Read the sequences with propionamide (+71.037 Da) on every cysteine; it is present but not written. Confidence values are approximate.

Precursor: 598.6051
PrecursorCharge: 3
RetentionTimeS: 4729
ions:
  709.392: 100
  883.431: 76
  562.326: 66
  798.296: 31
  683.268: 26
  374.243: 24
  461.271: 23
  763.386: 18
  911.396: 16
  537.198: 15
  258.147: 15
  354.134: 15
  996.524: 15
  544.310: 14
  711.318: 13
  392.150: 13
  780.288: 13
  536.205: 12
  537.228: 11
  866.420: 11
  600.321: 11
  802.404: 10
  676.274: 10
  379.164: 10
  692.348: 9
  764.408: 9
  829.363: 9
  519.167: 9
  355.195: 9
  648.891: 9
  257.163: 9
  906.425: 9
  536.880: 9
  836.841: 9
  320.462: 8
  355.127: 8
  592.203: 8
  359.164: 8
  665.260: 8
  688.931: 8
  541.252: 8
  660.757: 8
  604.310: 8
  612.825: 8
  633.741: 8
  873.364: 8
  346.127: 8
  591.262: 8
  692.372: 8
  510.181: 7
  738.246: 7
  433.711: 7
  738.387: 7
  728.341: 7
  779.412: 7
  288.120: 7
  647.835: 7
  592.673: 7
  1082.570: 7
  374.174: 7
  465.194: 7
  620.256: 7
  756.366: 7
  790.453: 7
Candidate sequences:
1. DAGYEFDICFTSVQK (prob. 99%)
Chemical formula: C80H116N18O27S
Share of listed intensity explained: 56%
Backbone bonds with an ion: 8 of 14
Protein: Phosphoglycerate mutase 1 (PGAM1, P18669)
Location: 47-61
Neutral mass: 1792.793 Da
Annotated peaks:
257.163,y2-H2O
258.147,y2-NH3
355.195,y6(2+)
374.243,y3
392.150,internal-EFD
433.711,y7-NH3(2+)
461.271,y4
536.205,b5
544.310,y5-H2O
562.326,y5
665.260,b6-H2O
683.268,b6
692.372,y6-NH3
709.392,y6
780.288,b7-H2O
798.296,b7
866.420,y7-NH3
883.431,y7
911.396,b8
996.524,y8

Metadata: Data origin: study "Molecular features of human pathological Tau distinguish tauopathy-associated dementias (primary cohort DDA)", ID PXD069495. Sample source (organism): Homo sapiens. Sample conditions: material: cerebral cortex; clinical group: Alzheimer disease; extract: sarkosyl-insoluble fraction. The proteins had been digested by trypsin. Analysis was carried out on timsTOF Pro.